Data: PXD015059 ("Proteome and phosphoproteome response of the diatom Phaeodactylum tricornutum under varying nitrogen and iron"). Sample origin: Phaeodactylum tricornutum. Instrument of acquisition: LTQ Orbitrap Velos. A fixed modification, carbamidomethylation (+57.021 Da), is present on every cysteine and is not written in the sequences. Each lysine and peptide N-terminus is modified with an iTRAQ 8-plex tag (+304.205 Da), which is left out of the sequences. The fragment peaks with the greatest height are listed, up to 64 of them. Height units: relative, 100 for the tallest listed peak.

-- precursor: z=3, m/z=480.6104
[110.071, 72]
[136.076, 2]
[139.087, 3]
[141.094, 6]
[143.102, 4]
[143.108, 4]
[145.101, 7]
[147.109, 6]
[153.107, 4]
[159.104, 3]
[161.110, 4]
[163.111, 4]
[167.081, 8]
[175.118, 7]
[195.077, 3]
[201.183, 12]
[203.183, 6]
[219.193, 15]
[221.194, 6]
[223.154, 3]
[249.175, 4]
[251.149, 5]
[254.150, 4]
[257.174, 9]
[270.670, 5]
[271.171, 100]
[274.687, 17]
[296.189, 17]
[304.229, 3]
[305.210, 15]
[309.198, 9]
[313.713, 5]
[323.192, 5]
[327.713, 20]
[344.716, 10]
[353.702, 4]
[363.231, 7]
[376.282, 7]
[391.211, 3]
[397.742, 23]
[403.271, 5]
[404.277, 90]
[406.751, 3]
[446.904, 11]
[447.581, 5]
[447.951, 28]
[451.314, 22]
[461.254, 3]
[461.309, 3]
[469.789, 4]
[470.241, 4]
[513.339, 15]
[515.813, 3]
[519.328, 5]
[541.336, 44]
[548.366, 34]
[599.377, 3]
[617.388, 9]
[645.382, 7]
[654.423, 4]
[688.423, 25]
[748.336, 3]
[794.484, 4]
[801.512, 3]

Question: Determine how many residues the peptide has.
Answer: Residue count: 7.

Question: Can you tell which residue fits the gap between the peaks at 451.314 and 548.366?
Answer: Gap 97.052: proline (P), residue mass 97.053.

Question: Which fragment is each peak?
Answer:
y1 451.314
y2 548.366
y2++ 274.687
b1 404.277
b2 541.336
b2++ 271.171
b3 654.423
b3++ 327.713
b4++ 363.231
y3-H3PO4 617.388
y3-H3PO4++ 309.198
y4-H3PO4 688.423
y4-H3PO4++ 344.716
y5-H3PO4 801.512
y6-H3PO4++ 469.789
b5-H3PO4 794.484
b5-H3PO4++ 397.742
a1 376.282
a2 513.339
parent-H3PO4+++ 447.951
int HL-CO 223.154
int HL 251.149
immonium H 110.071
tag ion 305.210

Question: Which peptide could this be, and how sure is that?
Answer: VHLAS(ph)PK [0.99]

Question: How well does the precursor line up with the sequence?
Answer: With a calculated m/z of 480.6126, the error comes to -4.5 ppm.